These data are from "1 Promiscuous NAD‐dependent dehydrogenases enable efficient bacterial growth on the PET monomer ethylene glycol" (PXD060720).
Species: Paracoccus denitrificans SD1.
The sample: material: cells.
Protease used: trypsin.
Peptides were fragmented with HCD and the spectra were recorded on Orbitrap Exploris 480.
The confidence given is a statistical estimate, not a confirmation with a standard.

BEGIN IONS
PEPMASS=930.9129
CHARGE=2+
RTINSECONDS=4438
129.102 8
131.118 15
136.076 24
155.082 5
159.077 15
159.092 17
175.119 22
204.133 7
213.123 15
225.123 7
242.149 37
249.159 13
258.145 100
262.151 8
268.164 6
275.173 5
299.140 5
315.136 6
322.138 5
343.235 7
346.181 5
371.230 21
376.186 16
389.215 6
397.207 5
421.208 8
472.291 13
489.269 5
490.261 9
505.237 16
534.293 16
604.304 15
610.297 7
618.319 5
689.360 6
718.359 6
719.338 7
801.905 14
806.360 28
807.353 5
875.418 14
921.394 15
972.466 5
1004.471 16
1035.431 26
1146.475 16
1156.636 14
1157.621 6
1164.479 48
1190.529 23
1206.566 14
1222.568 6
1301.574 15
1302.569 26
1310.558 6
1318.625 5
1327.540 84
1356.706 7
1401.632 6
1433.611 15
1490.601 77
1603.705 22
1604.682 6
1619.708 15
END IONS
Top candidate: TGVIYYENDSDVNESR
How sure: 0.99
Could also be: none close
Elemental formula: C78H117N21O32
Theoretical neutral mass: 1859.8174 Da
Cleavages seen: 13 of 15
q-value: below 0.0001
Precursor neutral mass: 1859.811 Da
Annotated peaks:
175.119  y1
262.151  y2
505.237  y4
604.304  y5
719.338  y6
806.360  y7
921.394  y8
1035.431  y9
1164.479  y10
1327.540  y11
1490.601  y12
1603.705  y13
159.077  b2
258.145  b3
371.230  b4
534.293  b5
1146.475  y10-H2O
343.235  a4
136.076  immonium Y